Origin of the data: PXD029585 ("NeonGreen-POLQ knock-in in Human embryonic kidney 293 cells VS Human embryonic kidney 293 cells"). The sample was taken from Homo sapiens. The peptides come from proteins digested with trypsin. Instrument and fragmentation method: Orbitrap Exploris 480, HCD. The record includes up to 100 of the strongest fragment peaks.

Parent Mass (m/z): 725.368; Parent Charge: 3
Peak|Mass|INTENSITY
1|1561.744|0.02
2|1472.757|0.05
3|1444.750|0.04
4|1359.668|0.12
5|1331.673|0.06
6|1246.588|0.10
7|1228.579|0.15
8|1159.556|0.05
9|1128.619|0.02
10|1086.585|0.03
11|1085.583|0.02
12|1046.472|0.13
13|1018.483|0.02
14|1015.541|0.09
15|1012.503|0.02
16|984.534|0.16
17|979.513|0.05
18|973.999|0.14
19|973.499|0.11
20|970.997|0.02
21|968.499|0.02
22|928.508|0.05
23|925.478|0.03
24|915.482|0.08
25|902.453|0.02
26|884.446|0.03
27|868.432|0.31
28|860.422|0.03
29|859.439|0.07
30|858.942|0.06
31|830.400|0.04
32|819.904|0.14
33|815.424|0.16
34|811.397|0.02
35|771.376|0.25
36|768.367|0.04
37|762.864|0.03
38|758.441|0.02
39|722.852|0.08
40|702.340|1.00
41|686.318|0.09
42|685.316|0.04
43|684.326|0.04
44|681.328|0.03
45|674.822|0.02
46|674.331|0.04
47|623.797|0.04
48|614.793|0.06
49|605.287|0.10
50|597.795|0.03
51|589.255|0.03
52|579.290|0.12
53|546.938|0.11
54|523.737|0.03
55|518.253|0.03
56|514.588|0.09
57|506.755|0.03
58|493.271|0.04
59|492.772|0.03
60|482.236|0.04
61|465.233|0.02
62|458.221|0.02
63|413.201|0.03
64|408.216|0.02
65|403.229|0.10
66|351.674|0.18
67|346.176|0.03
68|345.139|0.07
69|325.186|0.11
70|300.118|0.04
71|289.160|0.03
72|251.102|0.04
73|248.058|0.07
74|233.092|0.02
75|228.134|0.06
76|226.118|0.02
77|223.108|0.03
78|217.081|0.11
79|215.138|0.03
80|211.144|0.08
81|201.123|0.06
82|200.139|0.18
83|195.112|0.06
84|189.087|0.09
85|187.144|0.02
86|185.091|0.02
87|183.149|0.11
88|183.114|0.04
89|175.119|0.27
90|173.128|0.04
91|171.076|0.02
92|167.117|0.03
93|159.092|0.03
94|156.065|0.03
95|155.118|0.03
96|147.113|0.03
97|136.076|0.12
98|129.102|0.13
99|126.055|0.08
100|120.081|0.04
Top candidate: SEQLTDRSEISLLPSDIDR, probability 99%
Mods: none
Elemental formula: C90H152N26O36
Backbone bonds with an ion: 13 of 18
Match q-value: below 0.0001
From protein: Glycerol-3-phosphate dehydrogenase, mitochondrial (GPD2, P43304)
Species: Homo sapiens
Stretches of unproven order: S1-E2, T5-R7, S8-E9, I17-D18
Annotation: 175.119 -> y(1), 403.229 -> y(3), 518.253 -> y(4), 605.287 -> y(5), 702.340 -> y(6), 351.674 -> y(6)++, 815.424 -> y(7), 408.216 -> y(7)++, 928.508 -> y(8), 1015.541 -> y(9), 1128.619 -> y(10), 858.942 -> y(15)++, 915.482 -> y(16)++, 979.513 -> y(17)++, 217.081 -> b(2), 345.139 -> b(3), 458.221 -> b(4), 830.400 -> b(7), 1046.472 -> b(9), 523.737 -> b(9)++, 1159.556 -> b(10), 1246.588 -> b(11), 623.797 -> b(11)++, 1359.668 -> b(12), 1472.757 -> b(13), 684.326 -> y(6)-H2O, 685.316 -> y(6)-NH3, 970.997 -> y(17)-NH3++, 1228.579 -> b(11)-H2O, 614.793 -> b(11)-H2O++, 189.087 -> a(2), 1018.483 -> a(9), 1331.673 -> a(12), 173.128 -> internal-IS-CO, 183.114 -> internal-IS-H2O, 183.149 -> internal-LP-CO, 185.091 -> internal-PS, 187.144 -> internal-LT-CO, 201.123 -> internal-IS, 211.144 -> internal-LP, 215.138 -> internal-LT, 300.118 -> internal-PSD, 413.201 -> internal-LPSD, 859.439 -> y(15)++ isotope
Probably co-isolated: YSLTPEGLELAQK (2+), giving 147.113 -> y(1), 251.102 -> b(2), 465.233 -> b(4), 758.441 -> y(7), 984.534 -> y(9), 1085.583 -> y(10)